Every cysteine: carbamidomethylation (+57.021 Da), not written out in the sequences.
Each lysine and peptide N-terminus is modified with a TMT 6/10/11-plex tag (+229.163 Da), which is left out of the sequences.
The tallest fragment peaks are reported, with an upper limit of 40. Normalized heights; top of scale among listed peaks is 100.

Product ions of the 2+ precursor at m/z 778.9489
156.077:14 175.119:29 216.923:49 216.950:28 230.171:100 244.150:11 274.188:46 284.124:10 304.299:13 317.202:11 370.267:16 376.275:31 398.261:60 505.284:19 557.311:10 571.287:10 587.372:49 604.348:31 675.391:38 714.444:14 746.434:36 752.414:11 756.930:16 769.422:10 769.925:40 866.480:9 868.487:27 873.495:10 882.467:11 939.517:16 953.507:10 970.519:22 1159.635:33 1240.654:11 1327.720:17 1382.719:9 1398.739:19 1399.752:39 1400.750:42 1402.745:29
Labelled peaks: {"230.171": "cleaved tag", "370.267": "a2", "376.275": "y1", "398.261": "b2", "587.372": "y3", "752.414": "b6", "970.519": "b8", "1159.635": "y9"}
Possible peptides:
  PAPGAEFAPNK, low
Observed mass: 1555.883 Da

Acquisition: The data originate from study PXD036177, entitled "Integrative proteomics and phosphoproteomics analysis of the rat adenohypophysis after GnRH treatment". Species sampled: Rattus norvegicus. Sample details: material: adenohypophysis; multiplexed conditions: negative control and GnRH (gonadorelin) treated. Peptides were generated by digestion with trypsin. Spectra were recorded on Q Exactive HF using HCD fragmentation.